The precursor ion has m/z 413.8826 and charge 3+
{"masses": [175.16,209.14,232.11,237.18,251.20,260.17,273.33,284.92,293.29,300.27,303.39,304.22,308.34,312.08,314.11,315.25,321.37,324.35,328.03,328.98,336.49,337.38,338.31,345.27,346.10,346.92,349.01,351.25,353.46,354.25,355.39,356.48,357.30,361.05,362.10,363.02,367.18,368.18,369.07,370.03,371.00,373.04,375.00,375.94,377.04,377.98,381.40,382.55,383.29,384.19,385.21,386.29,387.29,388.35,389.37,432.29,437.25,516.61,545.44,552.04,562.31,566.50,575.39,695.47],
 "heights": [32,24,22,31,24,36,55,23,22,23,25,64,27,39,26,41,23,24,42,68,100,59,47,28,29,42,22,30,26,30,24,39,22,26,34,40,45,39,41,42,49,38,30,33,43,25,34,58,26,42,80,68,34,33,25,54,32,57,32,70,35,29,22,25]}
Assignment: HAVEEELKER
Posterior probability: 99%
Mods: none; Formula: C52H86N16O19; Calculated mass: 1238.6255 Da; Mass error: +0.4 ppm; Intensity explained: 17%; Organism: Trypanosoma cruzi
Fragment ions:
* 175.16 = y1
* 304.22 = y2
* 432.29 = y3
* 545.44 = y4
* 516.61 = y8^2+
* 552.04 = y9^2+
* 209.14 = b2
* 308.34 = b3
* 437.25 = b4
* 695.47 = b6

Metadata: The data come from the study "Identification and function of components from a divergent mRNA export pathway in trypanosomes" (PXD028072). Organism: Trypanosoma cruzi Dm28c. Sample details: strain: Dm28c; genotype: wild type. The protein sample was treated with trypsin for digestion. Tandem mass spectra were obtained on LTQ Orbitrap XL ETD. Expect fragment mass errors of up to 0.5 m/z.